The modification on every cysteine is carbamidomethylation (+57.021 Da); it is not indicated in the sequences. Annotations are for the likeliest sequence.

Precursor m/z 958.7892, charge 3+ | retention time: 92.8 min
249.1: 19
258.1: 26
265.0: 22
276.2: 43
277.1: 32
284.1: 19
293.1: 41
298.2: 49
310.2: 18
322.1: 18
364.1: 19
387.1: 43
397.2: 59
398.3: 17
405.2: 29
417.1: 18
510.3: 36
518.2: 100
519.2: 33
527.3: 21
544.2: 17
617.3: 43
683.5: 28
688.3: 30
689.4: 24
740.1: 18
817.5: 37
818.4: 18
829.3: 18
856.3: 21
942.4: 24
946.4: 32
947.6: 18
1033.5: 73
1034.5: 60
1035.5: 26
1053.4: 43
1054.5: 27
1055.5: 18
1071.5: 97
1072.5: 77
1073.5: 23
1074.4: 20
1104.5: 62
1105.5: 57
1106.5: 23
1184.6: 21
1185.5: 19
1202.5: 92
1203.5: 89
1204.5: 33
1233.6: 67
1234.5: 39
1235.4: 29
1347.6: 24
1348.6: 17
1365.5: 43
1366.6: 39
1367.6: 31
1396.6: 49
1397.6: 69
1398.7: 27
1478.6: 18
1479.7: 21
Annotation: 518.2 (y4), 1071.5 (b10), 1202.5 (b11), 1072.5 (b10+i), 1033.5 (y9), 1233.6 (y11), 1104.5 (y10), 1034.5 (y9+i), 397.2 (b4), 1396.6 (y12), 298.2 (b3), 1365.5 (b12), 617.3 (y5), 1053.4 (b10-18), 276.2 (y2), 1234.5 (y11+i), 1366.6 (b12+i), 817.5 (y7), 510.3 (b5), 519.2 (y4+i), 946.4 (y8), 688.3 (y6), 405.2 (y3), 683.5 (b12^2), 1054.5 (b10-18+i), 258.1 (y2-18), 942.4 (b9), 1347.6 (b12-18), 1184.6 (b11-18), 1185.5 (b11-18+i), 1478.6 (b13), 947.6 (y8+i), 740.1 (b13^2), 818.4 (y7+i), 398.3 (b4+i), 1348.6 (b12-18+i)
Matches:
  SPIVISEDTEMYIYEASEEAVLEEK - 99%
Formula: C126H196N26O48S
Cleavages seen: 18 of 24
From protein: Isoform 12 of Titin (TTN, Q8WZ42-12)
Location: 11837-11861
Protein's organism: Homo sapiens
Neutral mass: 2873.346 Da
Residues whose order the peaks leave open: S1-I3, S6-T9, E24-K25

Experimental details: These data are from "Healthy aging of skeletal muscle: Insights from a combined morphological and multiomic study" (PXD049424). Sample from Homo sapiens. Sample conditions: material: skeletal muscle biopsy; clinical group: healthy (no neuromuscular disorder); extract: whole tissue protein lysate, tryptic digest. The proteins were cleaved with trypsin. Data were collected with HCD fragmentation on Orbitrap Fusion Lumos. Fragments were measured at unit resolution, so match them within 0.5 m/z.